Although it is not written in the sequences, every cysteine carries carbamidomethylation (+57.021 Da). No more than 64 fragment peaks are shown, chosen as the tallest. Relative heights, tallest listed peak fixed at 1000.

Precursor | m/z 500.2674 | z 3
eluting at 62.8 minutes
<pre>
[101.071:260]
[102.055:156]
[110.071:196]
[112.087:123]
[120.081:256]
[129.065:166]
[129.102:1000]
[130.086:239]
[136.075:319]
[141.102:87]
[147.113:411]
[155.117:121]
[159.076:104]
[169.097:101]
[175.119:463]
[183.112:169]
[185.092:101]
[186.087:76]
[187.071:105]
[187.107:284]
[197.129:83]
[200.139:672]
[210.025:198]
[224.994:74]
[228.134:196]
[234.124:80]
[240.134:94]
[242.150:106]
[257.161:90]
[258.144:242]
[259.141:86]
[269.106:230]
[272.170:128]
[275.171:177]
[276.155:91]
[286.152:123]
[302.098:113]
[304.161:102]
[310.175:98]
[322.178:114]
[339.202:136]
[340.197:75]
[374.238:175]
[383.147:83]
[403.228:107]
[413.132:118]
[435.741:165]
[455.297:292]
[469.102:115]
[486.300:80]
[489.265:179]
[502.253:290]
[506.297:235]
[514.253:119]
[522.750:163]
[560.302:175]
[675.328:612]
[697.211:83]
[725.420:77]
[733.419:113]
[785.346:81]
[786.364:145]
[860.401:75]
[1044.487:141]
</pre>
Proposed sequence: NLKVPSGQN(+0.98)ADVQK - almost certain, 98%
Modified residues: deamidation on N9; Elemental formula: C63H107N19O23; Calculated monoisotopic mass: 1497.7787 Da; Protein's organism: Homo sapiens
Ions assigned:
<pre>
[101.071:260] "Q immonium"
[102.055:156] "none"
[110.071:196] "none"
[112.087:123] "none"
[120.081:256] "none"
[129.065:166] "none"
[129.102:1000] "y1-H2O"
[130.086:239] "y1-NH3"
[136.075:319] "none"
[141.102:87] "none"
[147.113:411] "y1"
[155.117:121] "none"
[159.076:104] "none"
[169.097:101] "none"
[175.119:463] "none"
[183.112:169] "none"
[185.092:101] "none"
[186.087:76] "none"
[187.071:105] "none"
[187.107:284] "none"
[197.129:83] "none"
[200.139:672] "a2"
[210.025:198] "none"
[224.994:74] "none"
[228.134:196] "b2"
[234.124:80] "none"
[240.134:94] "none"
[242.150:106] "none"
[257.161:90] "y2-H2O"
[258.144:242] "y2-NH3"
[259.141:86] "none"
[269.106:230] "none"
[272.170:128] "none"
[275.171:177] "y2"
[276.155:91] "none"
[286.152:123] "none"
[302.098:113] "internal N(+0.98)AD"
[304.161:102] "none"
[310.175:98] "none"
[322.178:114] "none"
[339.202:136] "b3-NH3"
[340.197:75] "none"
[374.238:175] "y3"
[383.147:83] "none"
[403.228:107] "none"
[413.132:118] "none"
[435.741:165] "none"
[455.297:292] "b4"
[469.102:115] "none"
[486.300:80] "none"
[489.265:179] "y4"
[502.253:290] "none"
[506.297:235] "none"
[514.253:119] "none"
[522.750:163] "y10++"
[560.302:175] "y5"
[675.328:612] "y6"
[697.211:83] "none"
[725.420:77] "none"
[733.419:113] "none"
[785.346:81] "none"
[786.364:145] "y7-NH3"
[860.401:75] "y8"
[1044.487:141] "y10"
</pre>

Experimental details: Organism of origin: Homo sapiens. Sample details: strain: primary erythroid progenitor (CFU-E) cells; material: whole cell lysate; clinical group: healthy donor; treatment: unstimulated, growth factor deprived; method: label-free LC-MS/MS, Q Exactive. Digestion was done with trypsin. Fragmentation: HCD.